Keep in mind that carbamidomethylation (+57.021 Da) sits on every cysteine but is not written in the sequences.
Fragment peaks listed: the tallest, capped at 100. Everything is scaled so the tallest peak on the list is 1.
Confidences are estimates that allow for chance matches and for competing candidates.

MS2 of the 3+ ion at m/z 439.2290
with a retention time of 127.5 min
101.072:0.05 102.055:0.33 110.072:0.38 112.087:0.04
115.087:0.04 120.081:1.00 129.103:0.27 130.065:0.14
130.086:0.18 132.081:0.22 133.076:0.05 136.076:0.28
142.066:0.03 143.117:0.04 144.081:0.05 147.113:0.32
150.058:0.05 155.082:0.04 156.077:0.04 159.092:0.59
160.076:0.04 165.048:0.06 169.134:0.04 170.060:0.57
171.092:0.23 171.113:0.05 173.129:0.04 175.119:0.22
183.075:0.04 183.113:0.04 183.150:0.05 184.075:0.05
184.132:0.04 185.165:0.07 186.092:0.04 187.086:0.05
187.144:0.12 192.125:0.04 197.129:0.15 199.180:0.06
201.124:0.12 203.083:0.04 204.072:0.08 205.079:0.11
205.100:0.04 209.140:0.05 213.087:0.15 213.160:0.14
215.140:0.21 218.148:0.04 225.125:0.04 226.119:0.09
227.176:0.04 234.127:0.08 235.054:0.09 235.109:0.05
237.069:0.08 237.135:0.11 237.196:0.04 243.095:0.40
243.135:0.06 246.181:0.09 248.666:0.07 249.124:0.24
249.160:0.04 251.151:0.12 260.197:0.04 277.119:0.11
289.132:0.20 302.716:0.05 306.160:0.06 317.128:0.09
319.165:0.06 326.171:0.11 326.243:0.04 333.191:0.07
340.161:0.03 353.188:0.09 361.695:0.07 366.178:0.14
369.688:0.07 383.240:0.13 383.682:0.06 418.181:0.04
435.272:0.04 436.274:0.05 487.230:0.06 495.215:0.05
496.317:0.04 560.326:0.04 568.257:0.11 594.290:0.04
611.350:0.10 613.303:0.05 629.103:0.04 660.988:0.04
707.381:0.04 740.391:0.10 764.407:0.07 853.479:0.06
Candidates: {"WFELEDLHVK": "confident"}
Modified residues: none
Precursor error: +3.3 ppm
Backbone bonds with an ion: 7 of 9
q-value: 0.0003
Organism: Caenorhabditis elegans
Neutral mass: 1314.665 Da
Fragment annotation:
| m/z | ion |
|---|---|
| 147.113 | y1 |
| 246.181 | y2 |
| 383.240 | y3 |
| 192.125 | y3++ |
| 248.666 | y4++ |
| 611.350 | y5 |
| 740.391 | y6 |
| 853.479 | y7 |
| 129.103 | y1-H2O |
| 130.086 | y1-NH3 |
| 361.695 | y6-H2O++ |
| 306.160 | a2 |
| 366.178 | internal DLH |
| 102.055 | imm(E) |
| 110.072 | imm(H) |
| 120.081 | imm(F) |
| 159.092 | imm(W) |

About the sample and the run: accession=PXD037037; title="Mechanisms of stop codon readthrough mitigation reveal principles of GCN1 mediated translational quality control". The study covers Caenorhabditis elegans and Homo sapiens. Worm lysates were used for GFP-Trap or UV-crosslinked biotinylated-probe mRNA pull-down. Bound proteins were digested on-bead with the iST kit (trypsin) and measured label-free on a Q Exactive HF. The sample was digested using trypsin. The spectra come from Q Exactive HF, and fragmentation was by HCD.